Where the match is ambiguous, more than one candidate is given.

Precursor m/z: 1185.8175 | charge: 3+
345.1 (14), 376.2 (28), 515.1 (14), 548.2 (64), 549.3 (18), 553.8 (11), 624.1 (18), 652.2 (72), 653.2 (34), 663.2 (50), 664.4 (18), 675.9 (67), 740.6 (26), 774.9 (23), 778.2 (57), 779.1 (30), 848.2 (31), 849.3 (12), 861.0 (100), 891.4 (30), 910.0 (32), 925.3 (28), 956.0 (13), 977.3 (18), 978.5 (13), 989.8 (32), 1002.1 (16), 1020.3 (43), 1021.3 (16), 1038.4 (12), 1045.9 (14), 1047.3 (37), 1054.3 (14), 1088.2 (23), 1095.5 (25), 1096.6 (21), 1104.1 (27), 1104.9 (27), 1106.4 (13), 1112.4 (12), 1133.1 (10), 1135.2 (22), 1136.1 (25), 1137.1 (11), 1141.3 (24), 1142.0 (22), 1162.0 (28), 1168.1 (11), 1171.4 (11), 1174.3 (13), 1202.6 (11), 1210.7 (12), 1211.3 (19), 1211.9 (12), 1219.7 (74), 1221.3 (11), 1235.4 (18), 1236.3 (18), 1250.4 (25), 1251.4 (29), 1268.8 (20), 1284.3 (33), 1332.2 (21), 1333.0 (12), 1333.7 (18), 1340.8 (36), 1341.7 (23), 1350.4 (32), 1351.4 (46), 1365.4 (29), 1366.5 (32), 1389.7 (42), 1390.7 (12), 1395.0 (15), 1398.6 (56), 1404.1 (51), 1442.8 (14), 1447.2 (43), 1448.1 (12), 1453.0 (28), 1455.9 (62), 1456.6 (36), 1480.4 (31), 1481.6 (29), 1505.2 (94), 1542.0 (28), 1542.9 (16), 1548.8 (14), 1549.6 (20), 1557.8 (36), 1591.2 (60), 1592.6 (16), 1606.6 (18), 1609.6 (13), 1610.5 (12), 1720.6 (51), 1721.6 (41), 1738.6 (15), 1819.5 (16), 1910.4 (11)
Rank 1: (tmt)-DLGHPVEEEDES(ph)GDQEDDDDEIDDGDK(tmt)
How sure: 0.99
Also possible: none
PTMs: a TMT 6/10/11-plex tag on the N-terminus, phosphorylation on S12 and a TMT 6/10/11-plex tag on K27
Elemental formula: C134[13C]8H214N33[15N]2O69P
Precursor error: +1.3 ppm
Intensity explained: 55%
Bond coverage: 21 of 26
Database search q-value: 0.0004
Protein's organism: Mus musculus
Neutral mass: 3554.431 Da
Stretches of unproven order: E11-D14, G25-D26
Matched peaks: y1 = 376.2; y3 = 548.2; y4 = 663.2; y5 = 778.2; y6 = 891.4; y7 = 1020.3; y9 = 1250.4; y10 = 1365.4; y11 = 1480.4; y12 = 1609.6; y22(2+) = 1404.1; y25(2+) = 1549.6; b1 = 345.1; b3 = 515.1; b4 = 652.2; b6 = 848.2; b7 = 977.3; b8 = 1106.4; b8(2+) = 553.8; b9 = 1235.4; b10(2+) = 675.9; b14(2+) = 910.0; b16(2+) = 1038.4; b20(2+) = 1268.8; b22(2+) = 1389.7; b23(2+) = 1447.2; y17-98(2+) = 1054.3; y22-18(2+) = 1395.0; b12-98(2+) = 774.9; b14-98(2+) = 861.0; b15-98(2+) = 925.3; b17-98(2+) = 1047.3; b19-98(2+) = 1162.0; b20-98(2+) = 1219.7; b21-98(2+) = 1284.3; b24-98(2+) = 1455.9; b26-98(2+) = 1542.0; b16-98(2+) or y16-98(2+) = 989.8; y3 13C = 549.3; b4 13C = 653.2; y5 13C = 779.1; b6 13C = 849.3; b7 13C = 978.5; y7 13C = 1021.3; b9 13C = 1236.3; y11 13C = 1481.6; y12 13C = 1610.5

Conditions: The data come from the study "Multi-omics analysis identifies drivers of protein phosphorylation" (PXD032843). The sample analysed here came from Mus musculus. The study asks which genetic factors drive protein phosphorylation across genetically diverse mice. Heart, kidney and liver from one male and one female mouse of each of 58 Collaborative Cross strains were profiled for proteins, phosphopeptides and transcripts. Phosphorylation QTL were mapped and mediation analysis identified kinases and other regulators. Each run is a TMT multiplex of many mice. Recorded for this sample: strain: Collaborative Cross strains (mixed in multiplex); material: liver; treatment: fasted 6 hours; extract: Fe-NTA phosphopeptide enrichment; multiplexed samples: male and female mice of 58 Collaborative Cross strains plus pooled reference. Peptides were generated by digestion with trypsin. Spectra were acquired by CID fragmentation. Fragment tolerance: 0.5 m/z.